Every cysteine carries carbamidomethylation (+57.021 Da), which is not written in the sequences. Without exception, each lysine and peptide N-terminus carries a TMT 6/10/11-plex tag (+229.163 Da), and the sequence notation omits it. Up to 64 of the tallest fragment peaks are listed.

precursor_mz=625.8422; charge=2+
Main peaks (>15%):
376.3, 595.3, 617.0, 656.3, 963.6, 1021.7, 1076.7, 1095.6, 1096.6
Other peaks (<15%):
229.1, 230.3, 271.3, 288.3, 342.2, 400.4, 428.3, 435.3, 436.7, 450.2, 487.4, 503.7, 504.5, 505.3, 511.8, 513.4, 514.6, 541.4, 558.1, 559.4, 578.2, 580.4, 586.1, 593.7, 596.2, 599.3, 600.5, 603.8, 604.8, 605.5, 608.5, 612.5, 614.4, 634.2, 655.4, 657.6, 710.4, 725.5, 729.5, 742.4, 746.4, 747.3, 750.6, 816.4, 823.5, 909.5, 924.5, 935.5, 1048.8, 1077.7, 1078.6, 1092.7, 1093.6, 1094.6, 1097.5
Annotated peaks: 288.3 (y2 +LR), 435.3 (y3 +F), 595.3 (y4 +C), 710.4 (y5 +D), 823.5 (y6 +L), 924.5 (y7 +T), 428.3 (b2 +PT), 541.4 (b3 +L), 656.3 (b4 +D), 816.4 (b5 +C), 963.6 (b6 +F), 1076.7 (b7 +L), 578.2 (y4-17), 400.4 (a2), 513.4 (a3), 617.0 (prec-18^2+), 596.2 (y4 isotope), 1077.7 (b7 isotope)
Suggested sequence: PTLDCFLR
Match probability: 0.99
Mass error: +0.5 ppm
Explained intensity: 53%
Cleavages seen: 7 of 7
Protein's organism: Paratrimastix pyriformis
Precursor neutral mass: 1249.670 Da
Order not shown by the fragments: none

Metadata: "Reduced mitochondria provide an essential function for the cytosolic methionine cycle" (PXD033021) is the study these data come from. Taxon: Paratrimastix pyriformis. Conditions of this sample: material: cells; tmt channels: differential centrifugation subcellular fractions (LOPIT). Proteins were proteolysed with trypsin. The measurements used Orbitrap Fusion as the mass spectrometer and CID for fragmentation. Expect fragment mass errors of up to 0.5 m/z.